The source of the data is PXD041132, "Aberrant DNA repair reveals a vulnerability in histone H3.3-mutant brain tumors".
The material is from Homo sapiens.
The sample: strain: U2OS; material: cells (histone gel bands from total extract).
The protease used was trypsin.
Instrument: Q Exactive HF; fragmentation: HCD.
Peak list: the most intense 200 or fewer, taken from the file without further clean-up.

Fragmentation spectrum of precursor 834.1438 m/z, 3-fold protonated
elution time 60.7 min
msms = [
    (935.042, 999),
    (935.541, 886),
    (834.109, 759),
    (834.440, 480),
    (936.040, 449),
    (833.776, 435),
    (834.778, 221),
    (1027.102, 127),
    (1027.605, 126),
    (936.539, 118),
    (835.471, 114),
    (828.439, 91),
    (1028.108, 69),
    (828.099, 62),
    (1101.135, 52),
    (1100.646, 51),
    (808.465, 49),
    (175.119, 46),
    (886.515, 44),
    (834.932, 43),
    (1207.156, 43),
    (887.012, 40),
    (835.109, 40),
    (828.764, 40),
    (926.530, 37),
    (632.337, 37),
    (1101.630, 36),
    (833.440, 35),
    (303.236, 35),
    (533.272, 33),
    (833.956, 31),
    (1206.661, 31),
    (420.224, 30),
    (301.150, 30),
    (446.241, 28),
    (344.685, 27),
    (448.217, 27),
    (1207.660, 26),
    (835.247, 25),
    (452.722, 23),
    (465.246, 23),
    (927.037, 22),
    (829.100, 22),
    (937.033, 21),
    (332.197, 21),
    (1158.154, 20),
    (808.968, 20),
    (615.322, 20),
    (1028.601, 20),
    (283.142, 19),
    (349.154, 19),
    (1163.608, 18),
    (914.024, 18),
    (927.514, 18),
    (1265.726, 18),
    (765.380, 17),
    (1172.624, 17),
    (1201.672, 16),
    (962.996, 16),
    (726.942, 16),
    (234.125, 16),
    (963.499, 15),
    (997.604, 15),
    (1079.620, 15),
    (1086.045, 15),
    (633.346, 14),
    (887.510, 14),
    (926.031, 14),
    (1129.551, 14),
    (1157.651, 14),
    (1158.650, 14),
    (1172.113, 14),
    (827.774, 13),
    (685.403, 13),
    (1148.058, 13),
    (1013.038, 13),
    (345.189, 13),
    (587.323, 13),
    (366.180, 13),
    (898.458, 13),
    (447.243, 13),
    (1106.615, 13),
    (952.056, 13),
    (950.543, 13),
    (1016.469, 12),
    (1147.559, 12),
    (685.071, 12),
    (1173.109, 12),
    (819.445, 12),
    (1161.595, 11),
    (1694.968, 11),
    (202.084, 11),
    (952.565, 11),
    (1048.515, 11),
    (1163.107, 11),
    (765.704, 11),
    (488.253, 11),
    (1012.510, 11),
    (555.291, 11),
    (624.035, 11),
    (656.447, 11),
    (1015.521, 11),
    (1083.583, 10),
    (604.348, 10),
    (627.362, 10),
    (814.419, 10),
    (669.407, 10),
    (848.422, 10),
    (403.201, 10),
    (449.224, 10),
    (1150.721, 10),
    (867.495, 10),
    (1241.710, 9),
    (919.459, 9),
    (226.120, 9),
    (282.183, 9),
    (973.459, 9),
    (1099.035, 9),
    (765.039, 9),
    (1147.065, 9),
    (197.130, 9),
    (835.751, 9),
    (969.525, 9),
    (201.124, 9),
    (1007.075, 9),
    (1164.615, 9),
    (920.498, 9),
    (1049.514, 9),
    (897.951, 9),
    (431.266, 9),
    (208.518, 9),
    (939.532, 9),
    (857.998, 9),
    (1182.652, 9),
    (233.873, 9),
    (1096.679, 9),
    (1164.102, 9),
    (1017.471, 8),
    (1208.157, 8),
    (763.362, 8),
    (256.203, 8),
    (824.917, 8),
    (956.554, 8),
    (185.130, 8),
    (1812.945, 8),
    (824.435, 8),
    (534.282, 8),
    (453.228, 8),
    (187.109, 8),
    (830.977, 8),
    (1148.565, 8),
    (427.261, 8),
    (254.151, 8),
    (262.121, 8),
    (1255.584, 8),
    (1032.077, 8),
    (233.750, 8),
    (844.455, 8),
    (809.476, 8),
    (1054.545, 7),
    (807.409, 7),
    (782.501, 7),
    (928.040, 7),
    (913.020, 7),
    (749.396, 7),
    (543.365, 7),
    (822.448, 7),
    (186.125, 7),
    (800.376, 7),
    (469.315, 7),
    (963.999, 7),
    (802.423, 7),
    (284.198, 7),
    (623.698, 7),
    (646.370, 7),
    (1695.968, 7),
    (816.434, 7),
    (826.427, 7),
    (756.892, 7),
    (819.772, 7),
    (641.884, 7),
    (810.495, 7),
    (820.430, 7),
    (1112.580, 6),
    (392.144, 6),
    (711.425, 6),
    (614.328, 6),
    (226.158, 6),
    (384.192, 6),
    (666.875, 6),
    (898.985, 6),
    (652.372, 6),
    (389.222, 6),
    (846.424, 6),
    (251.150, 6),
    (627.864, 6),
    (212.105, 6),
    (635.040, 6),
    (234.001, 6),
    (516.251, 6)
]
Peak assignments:
y1 +R	175.12
y6	669.41
y7 +L	782.50
y10 +TGR	1096.68
y12^2+ +SV	641.88
y14^2+ +AV	726.94
y15^2+ +Y	808.47
y16^2+ +V	858.00
y17^2+ +G	886.52
y18^2+ +P	935.04
y19^2+ +K(prop)	1027.10
y20^2+ +F	1100.65
y21^2+ +N	1157.65
b2 +VS	187.11
b3 +N	301.15
b4 +F	448.22
b5 +K(prop)	632.34
y4-NH3	427.26
y6-NH3	652.37
y10-NH3	1079.62
y12-NH3	1265.73
y18-H2O^2+	926.03
y18-NH3^2+	926.53
b3-H2O	283.14
b5-H2O	614.33
b5-NH3	615.32
a4	420.22
a5	604.35
int. VT	201.12
int. SN	202.08
int. PQ	226.12
int. NF-CO	234.13
int. PGV	254.15
int. NF	262.12
int. K(prop)P	282.18
int. FK(prop)	332.20
int. SNF	349.15
int. NFK(prop)	446.24
int. PGVYA	488.25
int. SNFK(prop)	533.27
int. PGVYAV	587.32
int. NFK(prop) iso1	447.24
b4 iso1	449.22
b5 iso1	633.35
y15^2+ iso1	808.97
y15^2+ iso2	809.48
y17^2+ iso1	887.01
y17^2+ iso2	887.51
y18-NH3^2+ iso1	927.04
y18^2+ iso1	935.54
y18^2+ iso2	936.04
y18^2+ iso3	936.54
y19^2+ iso1	1027.61
y19^2+ iso2	1028.11
y19^2+ iso3	1028.60
y21^2+ iso1	1158.15
y21^2+ iso2	1158.65
Proposed peptide: VSNFK(prop)PGVYAVSVTGRLPQGIVR, 0.40
Precursor neutral mass: 2499.410 Da